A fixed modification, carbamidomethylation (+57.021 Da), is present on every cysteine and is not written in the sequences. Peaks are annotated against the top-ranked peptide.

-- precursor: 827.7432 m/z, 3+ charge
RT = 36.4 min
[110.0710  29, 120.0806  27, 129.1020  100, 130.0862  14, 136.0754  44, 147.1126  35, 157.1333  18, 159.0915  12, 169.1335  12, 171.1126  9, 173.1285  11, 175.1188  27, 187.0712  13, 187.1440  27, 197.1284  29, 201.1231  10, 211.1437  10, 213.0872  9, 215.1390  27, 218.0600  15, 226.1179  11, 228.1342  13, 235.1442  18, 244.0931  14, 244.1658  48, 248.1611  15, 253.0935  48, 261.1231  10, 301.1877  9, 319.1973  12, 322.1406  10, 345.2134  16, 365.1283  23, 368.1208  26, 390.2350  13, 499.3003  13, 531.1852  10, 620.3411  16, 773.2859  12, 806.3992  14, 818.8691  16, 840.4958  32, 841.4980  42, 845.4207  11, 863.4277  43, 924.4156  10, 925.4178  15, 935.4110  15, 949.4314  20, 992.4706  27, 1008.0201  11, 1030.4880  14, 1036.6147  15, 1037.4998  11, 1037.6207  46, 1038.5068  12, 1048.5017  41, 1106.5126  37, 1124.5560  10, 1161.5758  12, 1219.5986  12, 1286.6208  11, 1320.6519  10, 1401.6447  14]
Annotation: 147.1126 [y1 +K] | 244.1658 [y2 +P] | 345.2134 [y3 +T] | 620.3411 [y6 +GFA] | 806.3992 [y8 +GE] | 863.4277 [y9 +G] | 992.4706 [y10 +E] | 1106.5126 [y11 +N] | 1219.5986 [y12 +L] | 1320.6519 [y13 +T] | 215.1390 [b2 +IT] | 949.4314 [b9] | 1048.5017 [b10 +V] | 1161.5758 [b11 +I] | 129.1020 [y1-H2O] | 130.0862 [y1-NH3] | 845.4207 [y9-H2O] | 197.1284 [b2-H2O] | 1030.4880 [b10-H2O] | 187.1440 [a2] | 228.1342 [internal GAV] | 244.0931 [internal EGG] | 120.0806 [immonium F]
Proposed peptide: ITESM[+15.9949]DKGAVITLNEGGEGFATPK
Assignment confidence: near certain, 99%
Could also be: n/a
Chemical formula: C106H173N27O39S; Precursor error: -1.1 ppm; Intensity explained: 46%; Bonds covered: 13 of 23; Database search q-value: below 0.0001
Another precursor seems to contribute: DHDYNQFSAWAATK, 2+, precursor 827.37. Ions: 248.1611 [y2] | 253.0935 [b2] | 319.1973 [y3] | 368.1208 [b3] | 390.2350 [y4] | 531.1852 [b4] | 773.2859 [b6] | 1286.6208 [y11] | 1401.6447 [y12]

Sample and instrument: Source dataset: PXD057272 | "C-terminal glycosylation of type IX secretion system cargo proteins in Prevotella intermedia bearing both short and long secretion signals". The sample was sourced from Prevotella intermedia ATCC 25611 = DSM 20706. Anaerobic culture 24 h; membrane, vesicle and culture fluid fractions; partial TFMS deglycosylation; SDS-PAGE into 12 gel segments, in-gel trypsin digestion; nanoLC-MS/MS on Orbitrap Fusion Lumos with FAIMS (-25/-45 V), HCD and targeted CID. The sample: strain: ATCC 25611; medium: brain-heart infusion and tryptic soy broth with hemin, vitamin K and cysteine; time: 24 h growth. For digestion, trypsin was used. The mass spectrometer used for acquisition was Orbitrap Fusion Lumos.